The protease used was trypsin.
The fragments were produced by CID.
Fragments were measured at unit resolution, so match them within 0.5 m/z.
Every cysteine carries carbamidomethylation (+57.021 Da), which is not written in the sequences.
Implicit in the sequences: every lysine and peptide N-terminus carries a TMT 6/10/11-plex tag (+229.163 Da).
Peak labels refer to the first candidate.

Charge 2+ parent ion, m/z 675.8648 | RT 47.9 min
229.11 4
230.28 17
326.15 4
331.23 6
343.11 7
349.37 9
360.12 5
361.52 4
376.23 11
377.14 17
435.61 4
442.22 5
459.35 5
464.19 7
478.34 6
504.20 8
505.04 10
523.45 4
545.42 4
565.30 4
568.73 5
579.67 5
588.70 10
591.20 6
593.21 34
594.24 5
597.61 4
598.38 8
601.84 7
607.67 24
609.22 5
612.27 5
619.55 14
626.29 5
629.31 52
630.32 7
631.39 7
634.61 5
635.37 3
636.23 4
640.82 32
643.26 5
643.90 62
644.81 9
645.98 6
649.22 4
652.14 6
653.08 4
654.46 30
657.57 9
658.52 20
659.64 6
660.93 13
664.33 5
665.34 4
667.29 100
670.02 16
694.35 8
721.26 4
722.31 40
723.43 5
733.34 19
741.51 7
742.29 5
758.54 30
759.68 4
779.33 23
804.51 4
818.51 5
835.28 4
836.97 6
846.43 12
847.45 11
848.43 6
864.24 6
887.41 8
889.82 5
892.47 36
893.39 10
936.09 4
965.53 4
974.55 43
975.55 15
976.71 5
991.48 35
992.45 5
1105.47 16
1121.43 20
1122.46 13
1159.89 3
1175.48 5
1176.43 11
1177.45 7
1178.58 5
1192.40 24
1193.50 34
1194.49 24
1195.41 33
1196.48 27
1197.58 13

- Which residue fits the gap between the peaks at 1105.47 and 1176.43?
  Gap 70.96: alanine (A), residue mass 71.04.

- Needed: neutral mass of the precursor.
  1349.715 Da, from (m/z − 1.00728) × 2.

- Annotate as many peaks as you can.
  y2-17 229.11
y3-17 343.11
a1 349.37
y3 360.12
b1 377.14
y4-17 442.22
y4 459.35
b2 464.19
a3 565.30
b3 593.21
b3 iso1 594.24
y6-17 612.27
y6 629.31
y6 iso1 630.32
prec-18^2+ 667.29
a4 694.35
b4 722.31
b4 iso1 723.43
y7 758.54
y7 iso1 759.68
b5 779.33
y8 887.41
b6 892.47
b6 iso1 893.39
y9 974.55
y9 iso1 975.55
b7 991.48
b7 iso1 992.45
b8 1105.47
b9 1176.43
b9 iso1 1177.45

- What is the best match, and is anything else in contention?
  FSEEGLVNAR 99%

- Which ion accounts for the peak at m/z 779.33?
  m/z 779.33 is assigned as b5, that is, the first 5 residues (FSEEG), charge 1+.